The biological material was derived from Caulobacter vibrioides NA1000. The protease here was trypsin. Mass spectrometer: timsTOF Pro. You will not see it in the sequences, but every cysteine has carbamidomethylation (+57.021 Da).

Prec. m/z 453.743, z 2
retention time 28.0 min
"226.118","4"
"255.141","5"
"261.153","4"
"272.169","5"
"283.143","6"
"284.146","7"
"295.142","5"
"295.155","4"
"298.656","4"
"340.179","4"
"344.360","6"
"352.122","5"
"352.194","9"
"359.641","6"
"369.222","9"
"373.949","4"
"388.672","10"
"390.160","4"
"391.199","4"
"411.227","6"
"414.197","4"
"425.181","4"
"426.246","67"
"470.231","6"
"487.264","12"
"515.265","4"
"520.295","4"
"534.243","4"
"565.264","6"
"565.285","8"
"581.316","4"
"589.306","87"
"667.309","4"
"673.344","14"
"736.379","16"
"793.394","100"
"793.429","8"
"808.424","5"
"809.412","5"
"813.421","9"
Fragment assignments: 272.169 = y2; 369.222 = y3; 426.246 = y4; 589.306 = y5; 295.155 = y5²⁺; 736.379 = y6; 793.394 = y7; 255.141 = y2-NH3; 352.194 = y3-NH3; 425.181 = internal GFYG
Suggested sequence: IGFYGPPR
Confidence in the match: 99%
Explained intensity: 64%
Bond coverage: 6 of 7
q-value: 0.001
Protein: TonB-dependent receptor (CCNA_00338, A0A0H3C5N1)
Position in protein: 729-736
Taxon: Caulobacter vibrioides
Measured neutral mass: 905.471 Da
Specificity: one end was not made by the enzyme